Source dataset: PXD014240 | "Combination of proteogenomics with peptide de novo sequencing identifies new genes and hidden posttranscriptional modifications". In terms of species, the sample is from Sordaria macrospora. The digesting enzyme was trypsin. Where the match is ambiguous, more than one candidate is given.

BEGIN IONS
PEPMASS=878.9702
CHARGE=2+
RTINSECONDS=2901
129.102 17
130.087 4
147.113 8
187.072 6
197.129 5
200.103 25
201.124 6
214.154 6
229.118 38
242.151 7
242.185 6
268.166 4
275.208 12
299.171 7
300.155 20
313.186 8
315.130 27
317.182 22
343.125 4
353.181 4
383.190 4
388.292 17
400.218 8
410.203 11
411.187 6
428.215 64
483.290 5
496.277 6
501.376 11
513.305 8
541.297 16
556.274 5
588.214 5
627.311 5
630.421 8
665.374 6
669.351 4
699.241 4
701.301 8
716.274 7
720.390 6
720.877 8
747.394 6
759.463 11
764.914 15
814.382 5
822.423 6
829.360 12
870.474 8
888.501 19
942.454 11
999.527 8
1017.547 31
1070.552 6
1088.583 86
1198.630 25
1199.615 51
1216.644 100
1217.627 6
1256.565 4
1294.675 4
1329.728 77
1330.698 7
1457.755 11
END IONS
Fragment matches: 129.102 y1-H2O, 130.087 y1-NH3, 147.113 y1, 187.072 internal DA, 200.103 internal AQ, 201.124 a2, 214.154 internal QI-CO, 229.118 b2, 242.151 internal QI, 242.185 internal LK, 275.208 y2, 300.155 b3, 313.186 internal AQI, 315.130 internal DAQ, 388.292 y3, 400.218 a4, 410.203 b4-H2O, 411.187 b4-NH3, 428.215 b4, 501.376 y4, 513.305 a5, 541.297 b5, 630.421 y5, 669.351 b6, 720.390 y12-H2O++, 720.877 y12-NH3++, 759.463 y6, 764.914 y13++, 822.423 y14++, 888.501 y7, 999.527 y8-H2O, 1017.547 y8, 1088.583 y9, 1198.630 y10-H2O, 1199.615 y10-NH3, 1216.644 y10, 1256.565 b11, 1329.728 y11
Top candidate: IDAQIQAEEEEILKK (prob. 99%)
Modified residues: none | Molecular formula: C76H129N19O28 | Backbone bonds with an ion: 14 of 14 | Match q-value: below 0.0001 | Protein match: Uncharacterized protein (SMACR_05766, A0A8S8ZQQ4) | Location: 122-136 | Protein's organism: Sordaria macrospora